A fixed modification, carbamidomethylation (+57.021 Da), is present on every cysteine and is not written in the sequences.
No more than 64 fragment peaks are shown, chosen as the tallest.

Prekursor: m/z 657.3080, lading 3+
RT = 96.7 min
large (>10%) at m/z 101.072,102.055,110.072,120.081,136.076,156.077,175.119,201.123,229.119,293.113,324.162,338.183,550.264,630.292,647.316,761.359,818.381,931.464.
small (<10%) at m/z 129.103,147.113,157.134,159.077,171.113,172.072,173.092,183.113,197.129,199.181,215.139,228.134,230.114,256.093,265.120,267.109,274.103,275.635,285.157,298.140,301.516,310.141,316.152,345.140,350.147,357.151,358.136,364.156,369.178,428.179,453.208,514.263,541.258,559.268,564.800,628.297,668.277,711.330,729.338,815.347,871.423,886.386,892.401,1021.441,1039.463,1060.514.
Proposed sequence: IDSAATSTYEIGNPPDYR (75%); alternatively IDSAATSTYELGNPPDYR (25%)
The I/L forms fit the peaks equally well.
Observed mass: 1968.902 Da
Fragment assignments under the best match: E immonium 102.06, Y immonium 136.08, internal-SA 159.08, internal-IG 171.11, internal-GN 172.07, internal-AT 173.09, y1 175.12, a2 201.12, b2 229.12, internal-SAA 230.11, internal-DSA-H2O 256.09, internal-TY 265.12, internal-DSA 274.10, y4++ 275.64, internal-IGN 285.16, internal-YE 293.11, b3-H2O 298.14, internal-PPD 310.14, b3 316.15, y5++ 324.16, y2 338.18, internal-DSAA 345.14, b4-H2O 369.18, y3 453.21, b6-H2O 541.26, y4 550.26, b6 559.27, b7-H2O 628.30, y5-NH3 630.29, y5 647.32, b8-H2O 729.34, y6 761.36, y7 818.38, b9-H2O 892.40, y8 931.46, b10-H2O 1021.44, b10 1039.46, y9 1060.51

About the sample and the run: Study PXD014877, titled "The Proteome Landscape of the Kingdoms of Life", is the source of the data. Conditions of this sample: organism: Gallus gallus; fraction: high-pH fraction 7. Proteolysis: trypsin. The instrument was Q Exactive, and the fragmentation method was HCD.